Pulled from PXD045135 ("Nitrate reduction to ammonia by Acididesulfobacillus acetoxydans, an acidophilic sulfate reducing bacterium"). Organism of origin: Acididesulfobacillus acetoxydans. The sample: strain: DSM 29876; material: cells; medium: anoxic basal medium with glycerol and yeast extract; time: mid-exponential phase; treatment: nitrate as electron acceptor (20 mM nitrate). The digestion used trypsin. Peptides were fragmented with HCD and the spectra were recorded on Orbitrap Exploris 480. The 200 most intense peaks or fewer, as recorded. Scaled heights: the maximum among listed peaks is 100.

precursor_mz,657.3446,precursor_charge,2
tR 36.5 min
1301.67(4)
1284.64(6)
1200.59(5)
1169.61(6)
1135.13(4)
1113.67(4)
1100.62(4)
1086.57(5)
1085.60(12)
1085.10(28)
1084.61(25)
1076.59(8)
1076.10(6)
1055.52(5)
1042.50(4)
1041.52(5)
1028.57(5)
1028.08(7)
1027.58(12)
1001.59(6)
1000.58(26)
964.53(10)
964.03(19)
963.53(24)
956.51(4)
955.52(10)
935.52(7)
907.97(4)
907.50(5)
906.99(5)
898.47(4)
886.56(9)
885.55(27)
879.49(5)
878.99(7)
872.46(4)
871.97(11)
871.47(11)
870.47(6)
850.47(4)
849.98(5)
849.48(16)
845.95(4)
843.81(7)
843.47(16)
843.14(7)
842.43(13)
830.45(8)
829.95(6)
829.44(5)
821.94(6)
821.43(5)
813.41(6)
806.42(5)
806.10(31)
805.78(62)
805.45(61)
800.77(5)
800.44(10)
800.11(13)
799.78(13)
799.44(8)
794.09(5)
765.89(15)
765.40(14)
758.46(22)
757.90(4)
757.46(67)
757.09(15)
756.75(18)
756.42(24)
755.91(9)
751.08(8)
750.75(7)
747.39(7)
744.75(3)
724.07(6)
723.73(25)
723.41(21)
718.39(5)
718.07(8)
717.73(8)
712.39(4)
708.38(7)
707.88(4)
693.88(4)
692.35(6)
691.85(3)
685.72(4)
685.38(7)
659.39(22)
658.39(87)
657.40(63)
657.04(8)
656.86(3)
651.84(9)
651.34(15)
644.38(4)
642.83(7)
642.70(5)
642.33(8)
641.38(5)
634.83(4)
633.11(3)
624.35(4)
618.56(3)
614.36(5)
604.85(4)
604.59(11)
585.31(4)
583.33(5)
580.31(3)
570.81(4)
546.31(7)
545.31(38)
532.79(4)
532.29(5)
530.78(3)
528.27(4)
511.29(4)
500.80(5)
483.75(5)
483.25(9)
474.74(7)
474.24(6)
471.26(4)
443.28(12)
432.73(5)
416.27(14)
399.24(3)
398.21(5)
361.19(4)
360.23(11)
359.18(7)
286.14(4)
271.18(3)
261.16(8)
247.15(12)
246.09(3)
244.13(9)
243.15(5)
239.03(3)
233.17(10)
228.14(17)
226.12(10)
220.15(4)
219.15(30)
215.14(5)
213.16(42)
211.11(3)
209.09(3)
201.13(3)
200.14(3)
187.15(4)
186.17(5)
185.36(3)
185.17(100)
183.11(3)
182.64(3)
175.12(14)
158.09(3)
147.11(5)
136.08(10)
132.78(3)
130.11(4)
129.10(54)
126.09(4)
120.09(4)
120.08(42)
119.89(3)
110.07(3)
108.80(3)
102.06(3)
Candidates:
* INMIMQAAFFK: 0.90
Monoisotopic mass: 1312.6672 Da | Mass error: +5.7 ppm | Matched intensity: 9% | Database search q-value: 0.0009 | Source protein: Pyruvate:ferredoxin oxidoreductase (DEACI_1060, A0A8S0XVN2) | Residues: 557-567
Matched peaks:
120.08: imm(F)
129.10: y1-H2O
130.11: y1-H2O isotope
147.11: y1
200.14: a2
211.11: b2-NH3
228.14: b2
359.18: b3
583.33: y5
842.43: y7
955.52: y8
1086.57: y9
1200.59: y10
Further peaks fit a co-eluting peptide: VIFVNKLDRENANLDKVLEQLR/4 at m/z 657.38, with y1 175.12, b2 213.16, b3 360.23, y3 416.27, y4 545.31, y5 658.39, y6 757.46, y7 885.55, y8 1000.58, y9 1113.67